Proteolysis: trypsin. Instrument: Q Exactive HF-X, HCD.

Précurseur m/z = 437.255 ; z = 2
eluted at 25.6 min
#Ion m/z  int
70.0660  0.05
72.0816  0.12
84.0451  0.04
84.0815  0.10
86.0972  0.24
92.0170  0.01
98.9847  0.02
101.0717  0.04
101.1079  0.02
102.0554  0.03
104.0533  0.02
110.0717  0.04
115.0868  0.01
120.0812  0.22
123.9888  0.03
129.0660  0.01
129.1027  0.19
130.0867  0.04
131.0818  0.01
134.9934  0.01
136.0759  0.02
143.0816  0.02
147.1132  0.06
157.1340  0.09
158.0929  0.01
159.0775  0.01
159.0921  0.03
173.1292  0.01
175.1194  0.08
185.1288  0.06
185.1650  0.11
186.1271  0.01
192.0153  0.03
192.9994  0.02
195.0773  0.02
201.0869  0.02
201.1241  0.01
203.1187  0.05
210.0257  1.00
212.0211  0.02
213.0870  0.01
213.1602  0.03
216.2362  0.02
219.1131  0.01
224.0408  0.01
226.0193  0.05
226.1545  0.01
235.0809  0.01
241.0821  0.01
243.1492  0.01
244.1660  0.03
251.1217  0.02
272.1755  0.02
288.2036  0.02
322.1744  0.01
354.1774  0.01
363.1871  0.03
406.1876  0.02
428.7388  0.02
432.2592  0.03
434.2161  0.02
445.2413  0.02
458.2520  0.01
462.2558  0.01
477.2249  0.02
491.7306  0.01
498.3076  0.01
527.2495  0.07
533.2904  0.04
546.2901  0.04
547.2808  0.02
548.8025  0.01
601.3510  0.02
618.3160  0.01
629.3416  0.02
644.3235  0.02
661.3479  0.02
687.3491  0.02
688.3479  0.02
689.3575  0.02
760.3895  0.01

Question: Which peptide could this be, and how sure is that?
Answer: VLQAVSEK
Probability: 99%
Could also be: none found

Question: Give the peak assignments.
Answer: imm. V (72.0816), imm. E-18 (84.0451), imm. K-17 (84.0815), imm. L/I (86.0972), imm. Q (101.0717), imm. K (101.1079), imm. E (102.0554), y1-18 (129.1027), y1-17 (130.0867), y1 (147.1132), a2 (185.1650), b2 (213.1602), y6-18(2+) (322.1744), y3 (363.1871), parent-17(2+) (428.7388), y4 (462.2558), y5 (533.2904), y6-17 (644.3235), y6 (661.3479)

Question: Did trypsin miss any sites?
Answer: Zero.

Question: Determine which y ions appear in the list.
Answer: y1, y3, y4, y5 and y6.

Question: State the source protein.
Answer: Myosin 29 (Esi_0079_0061, D7G6N9), residues 3060 to 3067.